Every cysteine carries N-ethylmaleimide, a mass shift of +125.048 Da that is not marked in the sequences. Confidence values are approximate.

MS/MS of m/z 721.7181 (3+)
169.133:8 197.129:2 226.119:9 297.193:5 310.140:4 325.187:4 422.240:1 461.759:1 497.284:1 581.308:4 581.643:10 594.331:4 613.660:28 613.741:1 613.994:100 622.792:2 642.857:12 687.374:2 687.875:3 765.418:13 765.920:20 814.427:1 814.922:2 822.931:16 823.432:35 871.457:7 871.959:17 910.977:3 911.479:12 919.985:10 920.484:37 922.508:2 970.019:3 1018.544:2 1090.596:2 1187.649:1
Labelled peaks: {"497.284": "y4", "687.374": "y13++", "765.418": "y15++ +GV", "822.931": "y16++ +N[Deamidated]", "871.457": "y17++ +P", "919.985": "y18++ +P", "226.119": "b3 +GAP", "325.187": "b4 +V", "422.240": "b5 +P", "814.427": "y16-NH3++", "911.479": "y18-NH3++", "297.193": "a4", "687.875": "y13++ 13C", "765.920": "y15++ 13C", "814.922": "y16-NH3++ 13C"}
Possible sequences:
1. GAPVPPN[Deamidated]GVPRPAAQAGQPPQR, uncertain, 40%
Neutral mass: 2162.132 Da

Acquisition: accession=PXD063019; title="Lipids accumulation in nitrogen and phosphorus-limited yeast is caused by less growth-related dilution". The study covers Yarrowia lipolytica and Rhodotorula toruloides. Sample conditions: strain: IFO0880; material: cells; method: label-free data-dependent acquisition, Orbitrap Fusion Lumos. The protein sample was treated with trypsin for digestion. Fragmentation technique: HCD.